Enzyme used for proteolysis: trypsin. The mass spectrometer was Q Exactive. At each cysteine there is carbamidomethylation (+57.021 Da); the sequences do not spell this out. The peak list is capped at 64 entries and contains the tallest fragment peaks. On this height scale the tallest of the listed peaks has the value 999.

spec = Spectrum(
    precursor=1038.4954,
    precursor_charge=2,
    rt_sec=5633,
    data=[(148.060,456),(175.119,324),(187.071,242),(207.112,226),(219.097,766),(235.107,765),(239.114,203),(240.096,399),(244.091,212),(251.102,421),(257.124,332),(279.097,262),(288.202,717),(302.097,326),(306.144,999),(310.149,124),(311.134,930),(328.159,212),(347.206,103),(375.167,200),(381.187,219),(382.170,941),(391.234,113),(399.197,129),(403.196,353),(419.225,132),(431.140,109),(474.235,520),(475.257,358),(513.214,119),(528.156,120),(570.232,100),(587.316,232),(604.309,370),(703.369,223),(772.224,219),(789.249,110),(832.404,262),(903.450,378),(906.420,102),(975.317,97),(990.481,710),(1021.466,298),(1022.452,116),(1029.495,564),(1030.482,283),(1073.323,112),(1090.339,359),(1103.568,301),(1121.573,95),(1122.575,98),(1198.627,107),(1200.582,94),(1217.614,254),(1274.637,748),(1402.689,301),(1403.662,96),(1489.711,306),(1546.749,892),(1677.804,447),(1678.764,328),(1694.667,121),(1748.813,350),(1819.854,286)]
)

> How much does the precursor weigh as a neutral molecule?
That works out to 2074.976 Da: (m/z − 1.00728) × 2.

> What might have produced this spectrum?
QQAAMGSQGNLSAEVEQATR (99%)

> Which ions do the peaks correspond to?
y(1) at 175.119, y(3) at 347.206, y(4) at 475.257, y(5) at 604.309, y(6) at 703.369, y(7) at 832.404, y(8) at 903.450, y(9) at 990.481, y(10) at 1103.568, y(11) at 1217.614, y(12) at 1274.637, y(13) at 1402.689, y(14) at 1489.711, y(15) at 1546.749, y(16) at 1677.804, y(17) at 1748.813, y(18) at 1819.854, b(2) at 257.124, b(3) at 328.159, b(4) at 399.197, y(11)-NH3 at 1200.582, b(2)-H2O at 239.114, b(2)-NH3 at 240.096, b(3)-H2O at 310.149, b(3)-NH3 at 311.134, b(4)-H2O at 381.187, b(4)-NH3 at 382.170, b(5)-NH3 at 513.214, b(6)-NH3 at 570.232, parent-H2O^2 at 1029.495

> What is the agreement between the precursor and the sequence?
A theoretical m/z of 1038.4924 puts the error at +2.9 ppm.

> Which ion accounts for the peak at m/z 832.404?
For m/z 832.404, the assignment is y(7): the last 7 residues (EVEQATR), charge 1+.